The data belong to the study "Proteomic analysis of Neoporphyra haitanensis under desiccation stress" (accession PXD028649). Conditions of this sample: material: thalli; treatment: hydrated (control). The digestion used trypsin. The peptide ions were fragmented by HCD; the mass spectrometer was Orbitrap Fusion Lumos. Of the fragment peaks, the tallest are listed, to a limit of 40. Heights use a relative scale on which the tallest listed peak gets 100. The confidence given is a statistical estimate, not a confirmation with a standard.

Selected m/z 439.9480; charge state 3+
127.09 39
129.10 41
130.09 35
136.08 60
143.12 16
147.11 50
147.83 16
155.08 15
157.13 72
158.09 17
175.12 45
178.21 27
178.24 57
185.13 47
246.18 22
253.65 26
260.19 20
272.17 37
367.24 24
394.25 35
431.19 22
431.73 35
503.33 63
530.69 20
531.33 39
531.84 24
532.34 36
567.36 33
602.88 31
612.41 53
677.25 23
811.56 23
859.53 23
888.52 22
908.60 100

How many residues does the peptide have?
It contains 14 residues.

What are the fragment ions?
147.11	y1
246.18	y2
612.41	y6
908.60	y9
503.33	y10++
531.84	y11++
567.36	y12++
602.88	y13++
185.13	b2
129.10	y1-H2O
130.09	y1-NH3
157.13	a2
394.25	internal PPAK

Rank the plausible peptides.
LAAGPPAKPVGLVK (0.99)

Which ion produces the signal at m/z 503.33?
You are looking at y10++ at m/z 503.33, which corresponds to the last 10 residues (PPAKPVGLVK), charge 2+.

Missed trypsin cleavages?
No missed sites.

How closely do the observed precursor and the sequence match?
The calculated m/z comes out at 439.9466, for an error of +3.2 ppm.